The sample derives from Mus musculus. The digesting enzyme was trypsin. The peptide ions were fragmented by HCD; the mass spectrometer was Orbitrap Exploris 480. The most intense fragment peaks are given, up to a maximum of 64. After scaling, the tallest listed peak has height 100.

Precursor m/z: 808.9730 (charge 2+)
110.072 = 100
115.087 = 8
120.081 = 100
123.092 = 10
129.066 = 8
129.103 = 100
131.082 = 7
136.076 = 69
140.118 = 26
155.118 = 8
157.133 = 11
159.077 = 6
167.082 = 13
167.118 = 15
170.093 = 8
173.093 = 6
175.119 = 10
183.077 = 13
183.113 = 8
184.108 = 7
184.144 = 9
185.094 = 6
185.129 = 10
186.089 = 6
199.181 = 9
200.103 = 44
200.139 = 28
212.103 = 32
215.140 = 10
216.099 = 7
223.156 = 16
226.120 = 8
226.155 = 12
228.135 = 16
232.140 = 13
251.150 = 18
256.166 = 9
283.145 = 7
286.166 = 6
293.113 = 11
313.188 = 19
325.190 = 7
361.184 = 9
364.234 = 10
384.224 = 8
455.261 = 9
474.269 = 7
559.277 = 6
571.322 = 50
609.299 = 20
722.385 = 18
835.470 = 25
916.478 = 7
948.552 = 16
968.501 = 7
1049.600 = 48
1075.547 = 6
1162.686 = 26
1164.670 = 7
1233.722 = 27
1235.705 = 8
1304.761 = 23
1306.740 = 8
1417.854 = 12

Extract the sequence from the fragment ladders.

The precursor m/z of 808.9730 at charge 2+ translates to a neutral mass of 1615.931 Da.

y series from the C-terminal end, starting value H2O + H+ (19.018):
y1 175.119: +156.101 = R
y(n) 609.299: +434.180 = a gap (residues unknown)
y(n) 722.385: +113.086 = L/I
y(n) 835.470: +113.085 = L/I
y(n) 948.552: +113.082 = L/I
y(n) 1049.600: +101.048 = T
y(n) 1162.686: +113.086 = L/I
y(n) 1233.722: +71.036 = A
y(n) 1304.761: +71.039 = A
y(n) 1417.854: +113.093 = L/I
Intact peptide (MH+) less the final y ion: 199.08 = a mass that would fit A + Q

We read the b series from the N-terminus, starting from a proton (1.007):
b2 200.103: +199.096 = a mass that would fit A + Q
b3 313.188: +113.085 = L/I
b4 384.224: +71.036 = A
b5 455.261: +71.037 = A

What the steps support is [gap 199.096]LAALTLLL[gap 434.180]R; they leave the rest open. L is written for L/I.

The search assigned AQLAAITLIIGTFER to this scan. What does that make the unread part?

199.096: AQ, 199.096 by calculation
434.180: GTFE, 434.180 by calculation
The peptide's calculated mass is 1615.930 Da.

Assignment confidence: confident
Ions assigned: 120.08 (Imm-F) | 175.12 (y1) | 183.08 (b2-NH3) | 200.10 (b2) | 256.17 (internal LAA) | 313.19 (b3) | 384.22 (b4) | 455.26 (b5) | 609.30 (y5) | 722.39 (y6) | 835.47 (y7) | 948.55 (y8) | 1049.60 (y9) | 1162.69 (y10) | 1233.72 (y11) | 1304.76 (y12) | 1417.85 (y13)